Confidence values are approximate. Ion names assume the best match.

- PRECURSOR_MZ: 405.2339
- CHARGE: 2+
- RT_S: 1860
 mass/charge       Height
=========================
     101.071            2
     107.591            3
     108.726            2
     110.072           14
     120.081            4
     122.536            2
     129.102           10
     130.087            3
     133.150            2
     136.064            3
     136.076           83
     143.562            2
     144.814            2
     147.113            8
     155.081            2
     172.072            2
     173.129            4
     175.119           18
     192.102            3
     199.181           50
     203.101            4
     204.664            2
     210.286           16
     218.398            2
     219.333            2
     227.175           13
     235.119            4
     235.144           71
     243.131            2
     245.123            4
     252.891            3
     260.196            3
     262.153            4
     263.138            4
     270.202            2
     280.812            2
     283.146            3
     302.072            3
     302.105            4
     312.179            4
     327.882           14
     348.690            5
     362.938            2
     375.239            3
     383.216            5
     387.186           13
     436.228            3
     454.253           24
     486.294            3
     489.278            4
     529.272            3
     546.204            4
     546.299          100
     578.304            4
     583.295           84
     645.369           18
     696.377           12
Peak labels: 175.119 = y1 | 312.179 = y2 | 383.216 = y3 | 583.295 = y5 | 696.377 = y6 | 348.690 = y6++ | 227.175 = b2 | 283.146 = y5-H2O++ | 199.181 = a2 | 110.072 = immonium H
Assignment: LLAEAHR
Estimated confidence: 80%
Lower-ranked matches: IIFTMGK, probability 5%
Another sequence also explains some of the peaks.
Neutral mass: 808.453 Da

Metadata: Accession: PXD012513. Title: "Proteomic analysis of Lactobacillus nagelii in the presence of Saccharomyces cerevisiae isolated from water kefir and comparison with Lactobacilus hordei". Conditions of this sample: organism: Liquorilactobacillus hordei; strain: TMW 1.1822; material: whole culture cells; treatment: none (single culture); time: 10 hour; medium: water kefir medium. Enzyme used for proteolysis: trypsin. The fragmentation method was HCD, and the measurements were made on Q Exactive HF.